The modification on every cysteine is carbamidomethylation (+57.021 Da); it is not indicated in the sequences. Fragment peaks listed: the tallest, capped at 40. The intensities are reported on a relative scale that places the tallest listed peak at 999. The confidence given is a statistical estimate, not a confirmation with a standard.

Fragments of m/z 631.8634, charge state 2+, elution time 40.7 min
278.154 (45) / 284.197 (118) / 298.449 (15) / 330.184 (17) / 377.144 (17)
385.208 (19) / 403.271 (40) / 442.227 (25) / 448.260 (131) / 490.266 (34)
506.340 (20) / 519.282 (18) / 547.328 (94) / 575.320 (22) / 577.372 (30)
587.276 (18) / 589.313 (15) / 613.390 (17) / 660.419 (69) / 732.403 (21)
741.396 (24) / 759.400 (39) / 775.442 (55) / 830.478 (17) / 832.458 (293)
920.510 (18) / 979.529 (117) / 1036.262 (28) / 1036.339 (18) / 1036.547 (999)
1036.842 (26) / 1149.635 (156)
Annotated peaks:
| m/z | ion |
|---|---|
| 278.15 | y2 |
| 448.26 | y4 |
| 547.33 | y5 |
| 660.42 | y6 |
| 775.44 | y7 |
| 832.46 | y8 |
| 979.53 | y9 |
| 490.27 | y9^2 |
| 1036.55 | y10 |
| 1149.64 | y11 |
| 575.32 | y11^2 |
| 284.20 | b3 |
| 377.14 | GFGD internal |
| 385.21 | GDIV internal |
Possible peptides: {"ILGFGDIVGLMK": 0.99}
Mods: none
Monoisotopic mass: 1261.7104 Da
Error: +1.4 ppm
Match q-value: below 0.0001
Protein: Signal recognition particle protein (ffh, Q1D2W0)
Position in protein: 303-314
Species: Myxococcus xanthus
Neutral mass: 1261.712 Da

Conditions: The biological source of the sample is Myxococcus xanthus DK 1622. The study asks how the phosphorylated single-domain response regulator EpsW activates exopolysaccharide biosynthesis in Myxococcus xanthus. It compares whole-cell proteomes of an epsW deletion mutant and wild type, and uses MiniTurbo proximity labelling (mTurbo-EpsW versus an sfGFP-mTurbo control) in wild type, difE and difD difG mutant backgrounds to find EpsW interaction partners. Recorded for this sample: strain: DK1622 background; material: cells. The peptides result from digestion with trypsin. Acquired on Orbitrap Exploris 480 with HCD.